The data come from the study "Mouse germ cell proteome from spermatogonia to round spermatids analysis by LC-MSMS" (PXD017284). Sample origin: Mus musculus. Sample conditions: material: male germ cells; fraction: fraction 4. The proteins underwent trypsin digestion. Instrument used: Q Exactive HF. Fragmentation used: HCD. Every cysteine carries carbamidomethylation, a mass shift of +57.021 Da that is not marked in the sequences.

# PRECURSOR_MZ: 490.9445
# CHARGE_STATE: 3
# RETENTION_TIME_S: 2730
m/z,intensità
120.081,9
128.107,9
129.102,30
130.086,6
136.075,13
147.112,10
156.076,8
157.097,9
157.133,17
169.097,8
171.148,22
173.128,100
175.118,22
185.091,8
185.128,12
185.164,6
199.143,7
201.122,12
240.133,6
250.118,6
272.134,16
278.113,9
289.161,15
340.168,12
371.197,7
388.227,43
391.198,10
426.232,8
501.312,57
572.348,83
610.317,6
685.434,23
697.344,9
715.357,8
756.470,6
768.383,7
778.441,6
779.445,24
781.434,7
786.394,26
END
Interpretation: KEPATTSALALVNR (99%)
Chemical formula: C63H111N19O21
Theoretical neutral mass: 1469.8202 Da
Precursor mass error: -5.8 ppm
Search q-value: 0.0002
Species: Mus musculus
Measured neutral mass: 1469.812 Da
Identified fragments: 157.133 (int. AL-CO) | 169.097 (b3-H2O++) | 175.118 (y1+) | 185.128 (int. AL) | 240.133 (b2-H2O+) | 272.134 (y2-NH3+) | 289.161 (y2+) | 371.197 (y3-NH3+) | 388.227 (y3+) | 426.232 (b4+) | 501.312 (y4+) | 572.348 (y5+) | 610.317 (b6-H2O+) | 685.434 (y6+) | 697.344 (b7-H2O+) | 715.357 (b7+) | 756.470 (y7+) | 768.383 (b8-H2O+) | 786.394 (b8+)